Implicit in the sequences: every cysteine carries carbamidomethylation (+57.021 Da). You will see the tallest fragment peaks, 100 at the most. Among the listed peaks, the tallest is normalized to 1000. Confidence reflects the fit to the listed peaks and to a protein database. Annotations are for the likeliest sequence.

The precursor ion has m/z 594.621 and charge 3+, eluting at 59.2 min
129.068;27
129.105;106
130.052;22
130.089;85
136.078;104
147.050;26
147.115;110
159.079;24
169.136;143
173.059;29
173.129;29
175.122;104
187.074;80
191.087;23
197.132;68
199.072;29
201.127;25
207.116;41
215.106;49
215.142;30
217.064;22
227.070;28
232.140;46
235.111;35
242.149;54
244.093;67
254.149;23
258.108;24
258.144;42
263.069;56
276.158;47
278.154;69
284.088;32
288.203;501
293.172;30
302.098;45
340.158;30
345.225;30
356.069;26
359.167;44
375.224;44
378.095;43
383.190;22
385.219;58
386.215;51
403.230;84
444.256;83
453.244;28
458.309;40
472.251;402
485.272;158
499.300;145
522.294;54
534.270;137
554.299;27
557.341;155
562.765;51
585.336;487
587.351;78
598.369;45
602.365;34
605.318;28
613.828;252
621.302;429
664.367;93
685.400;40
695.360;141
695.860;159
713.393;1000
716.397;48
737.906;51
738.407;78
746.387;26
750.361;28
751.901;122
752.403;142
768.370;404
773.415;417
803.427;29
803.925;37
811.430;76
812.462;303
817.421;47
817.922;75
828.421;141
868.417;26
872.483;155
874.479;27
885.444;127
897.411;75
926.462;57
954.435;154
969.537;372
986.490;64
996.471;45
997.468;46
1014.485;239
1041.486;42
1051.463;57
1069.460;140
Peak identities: b6 at 713.393; y2 at 288.203; b5 at 585.336; y5 at 621.302; y6 at 768.370; b4 at 472.251; b9 at 1014.485; a5 at 557.341; y8 at 954.435; b7 at 828.421; y9 at 1069.460; y4 at 534.270; b8 at 885.444; y3 at 403.230; a4 at 444.256; y7 at 897.411; int(QD) at 244.093; a9 at 986.490; y3-H2O at 385.219; int(LQ) at 242.149; b9-H2O isotope at 997.468; int(DGE) at 302.098; b9-H2O at 996.471; b3 at 359.167; a6 at 685.400; int(DGE-H2O) at 284.088; b5++ at 293.172; y6-H2O at 750.361; b8-NH3 at 868.417
Call: RDSLLQDGEFSMDLR
Match confidence: confident, 99%
Modifications: none
Molecular formula: C74H120N22O27S
Theoretical neutral mass: 1780.8414 Da
Explained intensity: 49%
Cleavages seen: 11 of 14
Observed mass: 1780.841 Da

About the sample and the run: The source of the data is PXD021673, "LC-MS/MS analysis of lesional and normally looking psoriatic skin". Sample source (organism): Homo sapiens. Recorded for this sample: material: healthy skin; clinical group: healthy volunteer. The proteins were cleaved with trypsin. How were the spectra acquired? On Q Exactive, using HCD.